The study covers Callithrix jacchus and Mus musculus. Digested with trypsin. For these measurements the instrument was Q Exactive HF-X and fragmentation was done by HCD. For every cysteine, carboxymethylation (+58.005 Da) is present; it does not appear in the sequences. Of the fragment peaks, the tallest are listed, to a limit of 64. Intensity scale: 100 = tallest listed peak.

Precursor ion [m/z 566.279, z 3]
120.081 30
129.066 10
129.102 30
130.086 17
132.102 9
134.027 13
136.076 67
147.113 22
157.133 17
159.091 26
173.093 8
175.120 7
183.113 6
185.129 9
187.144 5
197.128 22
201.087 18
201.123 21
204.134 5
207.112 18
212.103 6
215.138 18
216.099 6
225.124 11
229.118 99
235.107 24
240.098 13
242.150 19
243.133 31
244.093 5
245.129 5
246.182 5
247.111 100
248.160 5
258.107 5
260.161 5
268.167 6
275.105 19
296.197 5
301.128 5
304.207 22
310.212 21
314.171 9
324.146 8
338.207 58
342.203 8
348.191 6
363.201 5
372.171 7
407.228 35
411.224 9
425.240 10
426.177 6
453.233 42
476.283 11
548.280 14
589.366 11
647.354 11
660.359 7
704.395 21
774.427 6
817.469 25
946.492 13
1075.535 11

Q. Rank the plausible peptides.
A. {"CLYALEEGIVHYTK": "99%"}

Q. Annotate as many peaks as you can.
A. a2 (247.111), Y immonium (136.076), y1-18 (129.102), y7 (817.469), y1 (147.113), b2 (275.105), y1-17 (130.086), y4 (548.280), y8 (946.492), a1 (134.027), y5 (647.354), y9 (1075.535), y3 (411.224), LYA internal (348.191), y2 (248.160)
Likely co-fragmented peptide: EAILDIITSR/2 at m/z 565.82, with y1 (175.120), b2 (201.087), b3 (314.171), y3 (363.201), y4 (476.283), y5 (589.366), y6 (704.395)